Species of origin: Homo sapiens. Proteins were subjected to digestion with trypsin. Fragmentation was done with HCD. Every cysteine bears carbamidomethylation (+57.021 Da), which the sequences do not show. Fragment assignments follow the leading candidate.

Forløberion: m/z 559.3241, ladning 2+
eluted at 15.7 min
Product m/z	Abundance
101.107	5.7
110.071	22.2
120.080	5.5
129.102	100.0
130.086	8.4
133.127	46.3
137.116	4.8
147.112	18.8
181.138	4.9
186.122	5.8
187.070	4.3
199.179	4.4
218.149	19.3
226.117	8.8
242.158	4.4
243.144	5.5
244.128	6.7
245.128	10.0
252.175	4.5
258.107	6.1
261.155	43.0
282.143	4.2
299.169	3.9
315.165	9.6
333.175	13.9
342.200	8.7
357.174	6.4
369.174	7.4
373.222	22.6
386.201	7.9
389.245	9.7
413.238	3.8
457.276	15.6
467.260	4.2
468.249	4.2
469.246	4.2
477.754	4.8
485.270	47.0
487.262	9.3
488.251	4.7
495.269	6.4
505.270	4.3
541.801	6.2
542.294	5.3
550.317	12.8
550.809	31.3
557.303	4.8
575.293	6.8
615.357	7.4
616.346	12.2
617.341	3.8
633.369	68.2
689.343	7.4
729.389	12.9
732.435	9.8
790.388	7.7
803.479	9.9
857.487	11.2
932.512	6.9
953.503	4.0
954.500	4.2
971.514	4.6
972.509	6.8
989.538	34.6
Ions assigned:
101.107,a1
120.080,F immonium
129.102,y1-H2O
130.086,y1-NH3
147.112,y1
186.122,b2
187.070,int. GE
243.144,b5^2
244.128,y2-NH3
245.128,int. PF
258.107,int. GEA
261.155,y2
315.165,b3
357.174,int. GEAV
369.174,b4-NH3
373.222,int. PFK
386.201,b4
389.245,y3
457.276,a5
467.260,b5-H2O
468.249,b5-NH3
477.754,b9-NH3^2
485.270,b5
487.262,int. PFKN
495.269,y9^2
550.317,prec-H2O^2
550.809,prec-NH3^2
616.346,y5-NH3
633.369,y5
729.389,b7
732.435,y6
803.479,y7
857.487,b8
932.512,y8
953.503,b9-H2O
954.500,b9-NH3
971.514,b9
972.509,y9-NH3
989.538,y9
Sequences that fit:
* KGEAVPFKNK - 90%
Modifications: none
Chemical formula: C51H84N14O14
Monoisotopic mass: 1116.6291 Da
Precursor mass error: +4.0 ppm
Matched intensity: 74%
Organism: Homo sapiens
Observed mass: 1116.634 Da
Residues whose order the peaks leave open: P6-F7